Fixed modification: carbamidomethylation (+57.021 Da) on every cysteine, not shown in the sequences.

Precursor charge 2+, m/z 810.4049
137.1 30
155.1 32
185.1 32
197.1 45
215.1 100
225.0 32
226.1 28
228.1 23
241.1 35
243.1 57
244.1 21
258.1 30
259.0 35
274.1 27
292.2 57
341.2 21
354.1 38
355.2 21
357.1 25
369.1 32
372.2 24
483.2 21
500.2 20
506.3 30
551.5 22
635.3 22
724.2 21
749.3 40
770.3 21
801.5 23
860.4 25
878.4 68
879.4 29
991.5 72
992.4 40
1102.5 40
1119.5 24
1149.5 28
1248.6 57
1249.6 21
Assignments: 137.1 [y(1)-H2O]; 155.1 [y(1)]; 215.1 [a(2)]; 225.0 [b(2)-H2O]; 243.1 [b(2)]; 274.1 [y(2)-H2O]; 292.2 [y(2)]; 354.1 [b(3)-H2O]; 372.2 [b(3)]; 483.2 [b(4)-H2O]; 506.3 [y(4)]; 551.5 [y(9)-H2O++]; 635.3 [y(5)]; 724.2 [b(6)-H2O]; 749.3 [y(6)]; 801.5 [prec-H2O++]; 860.4 [y(7)-H2O]; 878.4 [y(7)]; 879.4 [y(7) isotope]; 991.5 [y(8)]; 992.4 [y(8) isotope]; 1102.5 [y(9)-NH3]; 1119.5 [y(9)]; 1248.6 [y(10)]; 1249.6 [y(10) isotope]
Sequence: ELEEQLENETLHK[Label:13C(6)15N(2)]
Conf.: secure
Modified residues: a heavy SILAC label on K13
Explained intensity: 69%
Cleavages seen: 10 of 12
Protein match: Shootin-1 (SHTN1, A0MZ66)
Position in protein: 289-301

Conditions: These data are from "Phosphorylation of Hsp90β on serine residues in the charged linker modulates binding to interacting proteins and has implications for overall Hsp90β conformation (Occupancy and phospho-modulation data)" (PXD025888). Sample: Homo sapiens. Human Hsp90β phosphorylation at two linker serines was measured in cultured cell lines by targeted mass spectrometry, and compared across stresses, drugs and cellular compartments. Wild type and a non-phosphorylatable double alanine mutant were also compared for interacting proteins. MS used: Orbitrap Fusion. Low-resolution MS/MS; allow 0.5 m/z on fragment masses.